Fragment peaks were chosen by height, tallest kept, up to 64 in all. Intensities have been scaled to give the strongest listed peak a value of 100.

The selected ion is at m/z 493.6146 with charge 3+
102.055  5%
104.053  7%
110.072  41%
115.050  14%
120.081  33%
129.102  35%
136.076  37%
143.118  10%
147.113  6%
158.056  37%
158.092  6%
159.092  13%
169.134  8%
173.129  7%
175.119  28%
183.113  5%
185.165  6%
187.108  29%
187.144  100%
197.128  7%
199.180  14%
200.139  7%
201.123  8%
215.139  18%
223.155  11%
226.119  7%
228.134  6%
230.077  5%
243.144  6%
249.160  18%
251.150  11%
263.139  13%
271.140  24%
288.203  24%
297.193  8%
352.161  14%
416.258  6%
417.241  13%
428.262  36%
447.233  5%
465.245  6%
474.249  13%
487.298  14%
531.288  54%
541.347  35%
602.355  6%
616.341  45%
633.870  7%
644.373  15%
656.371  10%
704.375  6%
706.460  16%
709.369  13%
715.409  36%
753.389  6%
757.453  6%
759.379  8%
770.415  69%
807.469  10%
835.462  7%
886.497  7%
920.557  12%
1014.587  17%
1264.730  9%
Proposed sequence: DVHIKELINEIR - high, 99%
Modified residues: none | Molecular formula: C65H111N19O20 | Mass error: -2.2 ppm | Share of listed intensity explained: 27% | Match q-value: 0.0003 | Protein: EF-hand domain-containing protein (NEMVEDRAFT_v1g247152, A7SSK5) | Location: 45-56 | Protein's organism: Nematostella vectensis | Order not fixed by the main ion series: D1-V2
Annotation:
102.055  5% "Imm-E"
104.053  7% "?"
110.072  41% "Imm-H"
115.050  14% "?"
120.081  33% "?"
129.102  35% "?"
136.076  37% "?"
143.118  10% "?"
147.113  6% "?"
158.056  37% "?"
158.092  6% "y1-NH3"
159.092  13% "?"
169.134  8% "?"
173.129  7% "?"
175.119  28% "y1"
183.113  5% "?"
185.165  6% "?"
187.108  29% "a2"
187.144  100% "?"
197.128  7% "?"
199.180  14% "?"
200.139  7% "?"
201.123  8% "?"
215.139  18% "?"
223.155  11% "?"
226.119  7% "?"
228.134  6% "?"
230.077  5% "?"
243.144  6% "?"
249.160  18% "?"
251.150  11% "?"
263.139  13% "?"
271.140  24% "?"
288.203  24% "y2"
297.193  8% "?"
352.161  14% "b3"
416.258  6% "?"
417.241  13% "y3"
428.262  36% "?"
447.233  5% "b4-H2O"
465.245  6% "b4"
474.249  13% "?"
487.298  14% "?"
531.288  54% "y4"
541.347  35% "?"
602.355  6% "?"
616.341  45% "?"
633.870  7% "?"
644.373  15% "y5"
656.371  10% "?"
704.375  6% "b6-H2O"
706.460  16% "?"
709.369  13% "?"
715.409  36% "?"
753.389  6% "?"
757.453  6% "y6"
759.379  8% "?"
770.415  69% "?"
807.469  10% "a7"
835.462  7% "b7"
886.497  7% "y7"
920.557  12% "?"
1014.587  17% "y8"
1264.730  9% "y10"

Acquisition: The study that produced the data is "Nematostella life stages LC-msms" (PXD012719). The sample was sourced from Nematostella vectensis. Protease used: trypsin. Instrument of acquisition: Q Exactive. Fragment peaks have been charge-reduced to 1+ wherever their charge could be determined.